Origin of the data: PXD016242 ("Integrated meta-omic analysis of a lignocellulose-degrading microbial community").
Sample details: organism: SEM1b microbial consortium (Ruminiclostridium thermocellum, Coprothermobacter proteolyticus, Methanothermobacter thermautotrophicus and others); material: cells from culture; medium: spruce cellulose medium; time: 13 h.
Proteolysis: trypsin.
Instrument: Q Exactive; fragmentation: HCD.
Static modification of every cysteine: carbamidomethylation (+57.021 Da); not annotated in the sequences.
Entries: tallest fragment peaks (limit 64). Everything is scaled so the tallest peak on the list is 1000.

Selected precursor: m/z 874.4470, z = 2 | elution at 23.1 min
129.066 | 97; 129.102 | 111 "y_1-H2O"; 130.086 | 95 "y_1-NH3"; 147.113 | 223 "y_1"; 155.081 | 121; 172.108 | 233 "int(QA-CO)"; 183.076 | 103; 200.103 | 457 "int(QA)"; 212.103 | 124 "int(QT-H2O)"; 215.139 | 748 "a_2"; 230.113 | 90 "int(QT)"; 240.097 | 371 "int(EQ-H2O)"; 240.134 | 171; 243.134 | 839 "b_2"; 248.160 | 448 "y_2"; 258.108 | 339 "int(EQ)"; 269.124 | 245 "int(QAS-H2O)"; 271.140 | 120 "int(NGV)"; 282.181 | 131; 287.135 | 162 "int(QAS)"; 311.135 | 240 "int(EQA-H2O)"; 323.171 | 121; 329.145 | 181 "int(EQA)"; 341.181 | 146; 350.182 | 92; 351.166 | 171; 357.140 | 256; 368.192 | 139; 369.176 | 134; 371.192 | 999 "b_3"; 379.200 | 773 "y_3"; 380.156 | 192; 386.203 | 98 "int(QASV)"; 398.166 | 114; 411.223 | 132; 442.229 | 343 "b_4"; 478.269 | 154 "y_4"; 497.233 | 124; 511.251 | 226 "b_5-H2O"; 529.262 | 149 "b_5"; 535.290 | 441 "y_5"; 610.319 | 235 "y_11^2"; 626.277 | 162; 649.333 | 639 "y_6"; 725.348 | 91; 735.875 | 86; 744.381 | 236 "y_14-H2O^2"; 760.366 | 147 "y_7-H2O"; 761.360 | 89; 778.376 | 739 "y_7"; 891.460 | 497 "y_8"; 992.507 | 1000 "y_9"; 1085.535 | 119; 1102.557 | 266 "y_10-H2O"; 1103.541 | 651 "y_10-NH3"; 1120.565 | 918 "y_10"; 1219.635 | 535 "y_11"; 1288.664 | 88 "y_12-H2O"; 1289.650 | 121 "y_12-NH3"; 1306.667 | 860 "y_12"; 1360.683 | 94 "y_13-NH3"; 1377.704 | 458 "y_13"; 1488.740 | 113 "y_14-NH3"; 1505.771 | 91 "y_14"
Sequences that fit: {"LEQASVQTIENGVMTK": 0.99}
Modifications: none
Molecular formula: C73H126N20O27S
Intensity explained: 85%
Cleavages seen: 14 of 15
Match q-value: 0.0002
Protein: Isocitrate dehydrogenase [NADP] (Cthe_0285, A3DC45)
Residues: 356-371
Organism: Acetivibrio thermocellus
Neutral mass: 1746.879 Da
Order taken from the database: L1-E2